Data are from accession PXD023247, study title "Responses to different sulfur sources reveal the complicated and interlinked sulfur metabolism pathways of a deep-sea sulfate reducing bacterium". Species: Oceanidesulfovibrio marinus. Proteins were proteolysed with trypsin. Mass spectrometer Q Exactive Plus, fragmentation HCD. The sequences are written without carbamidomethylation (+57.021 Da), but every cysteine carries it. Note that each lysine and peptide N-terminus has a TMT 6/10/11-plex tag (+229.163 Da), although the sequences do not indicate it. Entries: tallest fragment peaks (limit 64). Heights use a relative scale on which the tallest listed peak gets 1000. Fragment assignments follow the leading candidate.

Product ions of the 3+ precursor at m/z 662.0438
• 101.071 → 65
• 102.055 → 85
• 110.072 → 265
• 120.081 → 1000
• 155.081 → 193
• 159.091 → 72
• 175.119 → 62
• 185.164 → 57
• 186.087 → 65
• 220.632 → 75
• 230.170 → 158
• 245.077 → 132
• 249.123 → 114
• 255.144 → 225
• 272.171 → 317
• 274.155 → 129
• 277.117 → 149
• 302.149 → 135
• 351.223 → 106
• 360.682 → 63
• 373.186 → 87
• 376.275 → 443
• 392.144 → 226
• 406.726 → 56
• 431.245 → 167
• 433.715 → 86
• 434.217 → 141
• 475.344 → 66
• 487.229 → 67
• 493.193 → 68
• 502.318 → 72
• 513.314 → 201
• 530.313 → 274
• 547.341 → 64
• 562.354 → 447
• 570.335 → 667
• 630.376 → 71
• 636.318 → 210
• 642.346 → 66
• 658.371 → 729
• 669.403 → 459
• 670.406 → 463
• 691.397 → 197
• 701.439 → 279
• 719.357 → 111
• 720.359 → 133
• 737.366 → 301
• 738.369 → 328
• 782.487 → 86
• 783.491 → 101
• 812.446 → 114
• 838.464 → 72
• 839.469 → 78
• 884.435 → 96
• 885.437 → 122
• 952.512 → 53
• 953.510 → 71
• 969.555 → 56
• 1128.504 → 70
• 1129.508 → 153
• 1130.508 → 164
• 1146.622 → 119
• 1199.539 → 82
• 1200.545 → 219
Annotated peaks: {"120.081": "Imm-F", "376.275": "y1", "701.439": "y4", "110.072": "Imm-H", "230.170": "whole tag", "1146.622": "b8", "351.223": "y4++", "102.055": "Imm-E", "642.346": "b9++", "475.344": "y2"}
Interpretation: LLLFGEEDHPEVK
Est. probability: 90%
PTMs: only the fixed ones | Elemental formula: C86[13C]8H148N18[15N]2O26 | Calculated monoisotopic mass: 1983.1083 Da | Precursor error: +0.7 ppm | Explained intensity: 22% | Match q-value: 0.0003 | Protein's organism: Oceanidesulfovibrio marinus | Order taken from the database: L1-D8, P10-E11
Likely interfering peptide: GEGYTFEDAIVGGAIPR, 3+, precursor 661.01. Ions: y1 175.119, y2 272.171, y5 513.314, y6 570.335, b4 636.318, y7 669.403, b5 737.366, y8 782.487, b6 884.435, b8 1128.504, b9 1199.539